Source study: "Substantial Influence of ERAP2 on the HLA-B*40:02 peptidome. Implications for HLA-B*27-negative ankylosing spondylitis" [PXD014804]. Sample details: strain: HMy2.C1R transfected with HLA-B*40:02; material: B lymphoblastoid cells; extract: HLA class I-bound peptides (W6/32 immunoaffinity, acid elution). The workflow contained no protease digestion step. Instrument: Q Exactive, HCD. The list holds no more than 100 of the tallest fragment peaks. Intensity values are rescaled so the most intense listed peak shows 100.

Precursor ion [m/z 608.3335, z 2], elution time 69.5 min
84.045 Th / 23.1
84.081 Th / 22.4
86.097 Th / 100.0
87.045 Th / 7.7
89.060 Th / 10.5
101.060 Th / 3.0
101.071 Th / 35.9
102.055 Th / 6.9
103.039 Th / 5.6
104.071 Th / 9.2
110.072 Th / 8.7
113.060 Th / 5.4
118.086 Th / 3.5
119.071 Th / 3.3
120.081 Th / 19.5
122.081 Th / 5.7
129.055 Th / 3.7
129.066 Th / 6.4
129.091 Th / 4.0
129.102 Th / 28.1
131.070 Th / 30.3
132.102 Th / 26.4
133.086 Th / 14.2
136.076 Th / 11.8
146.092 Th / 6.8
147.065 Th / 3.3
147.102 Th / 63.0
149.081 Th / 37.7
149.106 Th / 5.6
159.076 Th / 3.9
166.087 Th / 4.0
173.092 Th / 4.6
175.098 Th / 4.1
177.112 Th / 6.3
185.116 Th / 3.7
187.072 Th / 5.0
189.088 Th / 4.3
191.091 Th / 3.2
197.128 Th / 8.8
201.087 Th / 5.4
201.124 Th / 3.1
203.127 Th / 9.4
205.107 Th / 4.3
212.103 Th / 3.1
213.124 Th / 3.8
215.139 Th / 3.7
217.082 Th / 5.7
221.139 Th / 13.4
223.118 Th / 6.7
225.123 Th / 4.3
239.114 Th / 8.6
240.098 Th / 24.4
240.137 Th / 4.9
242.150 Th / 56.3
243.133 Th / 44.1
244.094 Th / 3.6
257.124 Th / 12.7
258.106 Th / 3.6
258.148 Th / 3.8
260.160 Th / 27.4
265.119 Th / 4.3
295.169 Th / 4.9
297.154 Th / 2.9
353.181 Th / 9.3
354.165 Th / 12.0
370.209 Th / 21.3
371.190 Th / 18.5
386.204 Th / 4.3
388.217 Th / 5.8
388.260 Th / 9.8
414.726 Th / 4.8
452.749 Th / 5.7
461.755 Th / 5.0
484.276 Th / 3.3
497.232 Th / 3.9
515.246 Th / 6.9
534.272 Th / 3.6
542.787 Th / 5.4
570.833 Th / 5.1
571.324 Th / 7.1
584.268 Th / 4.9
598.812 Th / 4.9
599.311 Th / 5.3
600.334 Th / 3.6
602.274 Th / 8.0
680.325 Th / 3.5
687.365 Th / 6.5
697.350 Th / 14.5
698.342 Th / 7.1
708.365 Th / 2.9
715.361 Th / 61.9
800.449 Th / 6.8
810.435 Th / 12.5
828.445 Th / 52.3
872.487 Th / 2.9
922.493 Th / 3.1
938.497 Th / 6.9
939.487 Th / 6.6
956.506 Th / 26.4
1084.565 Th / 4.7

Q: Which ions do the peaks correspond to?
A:
132.102 y1
260.160 y2
388.217 y3
258.148 b2
386.204 b3
515.246 b4
602.274 b5
715.361 b6
828.445 b7
414.726 b7++
956.506 b8
1084.565 b9
542.787 b9++
242.150 y2-H2O
243.133 y2-NH3
370.209 y3-H2O
371.190 y3-NH3
484.276 y4-NH3
240.137 b2-H2O
497.232 b4-H2O
584.268 b5-H2O
697.350 b6-H2O
698.342 b6-NH3
810.435 b7-H2O
938.497 b8-H2O
939.487 b8-NH3
534.272 b9-NH3++
687.365 a6
800.449 a7
84.045 E-H2O immonium
84.081 K-NH3 immonium
86.097 L/I immonium
101.071 Q immonium
102.055 E immonium

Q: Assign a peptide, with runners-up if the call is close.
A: KEQESIIQQL (confidence 0.99)

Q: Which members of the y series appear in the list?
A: y1, y2 and y3.

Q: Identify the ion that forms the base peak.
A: Peak at m/z 86.097, assigned L/I immonium: the immonium ion of leucine or isoleucine.

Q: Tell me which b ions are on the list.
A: b2, b3, b4, b5, b6, b7, b8 and b9.

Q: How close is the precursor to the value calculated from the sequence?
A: m/z calculated: 608.3326. Resulting error: +1.5 ppm.